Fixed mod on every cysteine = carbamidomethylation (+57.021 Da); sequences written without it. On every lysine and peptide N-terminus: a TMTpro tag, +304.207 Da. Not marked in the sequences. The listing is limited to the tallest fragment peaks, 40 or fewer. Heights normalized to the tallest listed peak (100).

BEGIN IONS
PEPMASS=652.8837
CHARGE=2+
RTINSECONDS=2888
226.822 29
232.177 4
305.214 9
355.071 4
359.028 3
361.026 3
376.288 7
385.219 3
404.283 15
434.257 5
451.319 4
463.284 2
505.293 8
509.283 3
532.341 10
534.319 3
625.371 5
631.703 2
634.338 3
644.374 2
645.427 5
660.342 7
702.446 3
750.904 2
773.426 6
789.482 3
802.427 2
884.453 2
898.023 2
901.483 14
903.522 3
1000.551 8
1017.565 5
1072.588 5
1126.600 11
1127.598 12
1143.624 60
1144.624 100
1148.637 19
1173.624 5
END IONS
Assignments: y6 660.342; y7 773.426; y8 901.483; b1 404.283; b2 532.341; b3 645.427; b4 702.446; b5 789.482; b6 903.522; b7 1017.565; y3-NH3 385.219; y8-NH3 884.453; a1 376.288; precursor-NH3 2+ 644.374; whole tag 305.214
Likeliest peptide: VQIGSNNIR
Conf.: high, 99%
Other contenders: nothing close
Modifications: only the fixed ones | Theoretical neutral mass: 1303.7533 Da | Precursor error: -0.3 ppm | Explained intensity: 24% | Bonds covered: 7 of 8 | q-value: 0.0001 | Observed mass: 1303.753 Da | Residues the ladder does not order: I8-R9

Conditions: Enzymatic digestion was performed using trypsin. The mass spectrometer used for acquisition was Orbitrap Fusion Lumos.